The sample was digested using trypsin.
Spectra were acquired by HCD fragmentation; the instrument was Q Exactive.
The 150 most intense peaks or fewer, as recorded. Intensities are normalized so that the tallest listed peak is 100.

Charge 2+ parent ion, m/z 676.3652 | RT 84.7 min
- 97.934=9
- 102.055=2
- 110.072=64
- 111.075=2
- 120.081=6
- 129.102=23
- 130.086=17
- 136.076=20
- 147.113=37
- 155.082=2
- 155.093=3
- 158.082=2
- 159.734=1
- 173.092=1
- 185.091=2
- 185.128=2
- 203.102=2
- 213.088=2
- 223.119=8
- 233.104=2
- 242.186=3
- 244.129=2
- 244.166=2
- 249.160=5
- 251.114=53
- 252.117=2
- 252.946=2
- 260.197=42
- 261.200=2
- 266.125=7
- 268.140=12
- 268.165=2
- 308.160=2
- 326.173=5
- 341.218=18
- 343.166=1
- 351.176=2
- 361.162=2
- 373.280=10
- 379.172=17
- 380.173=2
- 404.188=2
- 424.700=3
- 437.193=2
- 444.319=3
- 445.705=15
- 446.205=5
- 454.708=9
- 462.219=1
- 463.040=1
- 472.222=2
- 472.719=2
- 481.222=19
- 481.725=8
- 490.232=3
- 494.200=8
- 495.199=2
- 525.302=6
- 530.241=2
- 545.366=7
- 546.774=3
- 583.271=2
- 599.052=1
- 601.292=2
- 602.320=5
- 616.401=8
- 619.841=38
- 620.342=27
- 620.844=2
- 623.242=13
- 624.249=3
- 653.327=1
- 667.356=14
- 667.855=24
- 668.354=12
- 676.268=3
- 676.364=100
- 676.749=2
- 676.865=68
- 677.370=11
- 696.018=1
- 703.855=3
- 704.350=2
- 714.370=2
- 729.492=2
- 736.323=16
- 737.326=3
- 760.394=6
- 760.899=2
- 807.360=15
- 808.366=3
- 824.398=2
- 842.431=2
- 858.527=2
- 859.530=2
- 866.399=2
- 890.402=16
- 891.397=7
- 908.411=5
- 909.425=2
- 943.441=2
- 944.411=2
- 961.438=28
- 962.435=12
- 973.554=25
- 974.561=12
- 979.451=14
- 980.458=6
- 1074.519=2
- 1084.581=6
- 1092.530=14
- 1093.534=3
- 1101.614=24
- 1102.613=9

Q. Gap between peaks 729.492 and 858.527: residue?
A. Observed 129.035, residue mass 129.043, matched to glutamate (E).

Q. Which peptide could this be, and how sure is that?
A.
#1 (+42.01)-AHQDELATAILK 0.99

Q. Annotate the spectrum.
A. 676.36 parent++, 676.87 parent++ 13C, 110.07 Imm-H, 251.11 b2+, 260.20 y2+, 619.84 y11++, 147.11 y1+, 961.44 b9-H2O+, 620.34 y11++ 13C, 973.55 y9+, 667.86 parent-NH3++, 1101.61 y10+, 129.10 y1-H2O+, 481.22 b9-H2O++, 130.09 y1-NH3+, 379.17 b3+, 890.40 b8-H2O+, 736.32 b6+, 445.71 b8-H2O++, 807.36 b7+, 667.36 parent-H2O++, 979.45 b9+, 1092.53 b10+, 623.24 b5+, 962.44 b9-H2O+ 13C, 974.56 y9+ 13C, 668.35 parent-NH3++ 13C, 677.37 parent++ 13C2, 373.28 y3+, 454.71 b8++, 1102.61 y10+ 13C, 494.20 b4+, 223.12 a2+, 616.40 y6+, 481.73 b9-H2O++ 13C, 545.37 y5+, 266.13 int HQ, 1084.58 y10-NH3+, 980.46 b9+ 13C, 908.41 b8+, 446.21 b8-H2O++ 13C, 242.19 y2-H2O+, 1093.53 b10+ 13C, 444.32 y4+, 546.77 b10++, 490.23 b9++, 624.25 b5+ 13C, 808.37 b7+ 13C, 737.33 b6+ 13C, 155.08 int AT-H2O, 351.18 a3+, 1074.52 b10-H2O+, 858.53 y8+, 729.49 y7+, 111.08 Imm-H 13C, 261.20 y2+ 13C, 380.17 b3+ 13C, 185.13 int LA, 244.13 int ATA, 859.53 y8+ 13C, 620.84 y11++ 13C2, 252.12 b2+ 13C, 404.19 b7++, 495.20 b4+ 13C, 361.16 b3-H2O+, 233.10 b2-H2O+, 102.06 Imm-E, 173.09 int AT

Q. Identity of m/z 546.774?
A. m/z: 546.774 | Ion: b10++ | Description: the first 10 residues (AHQDELATAI), charge 2+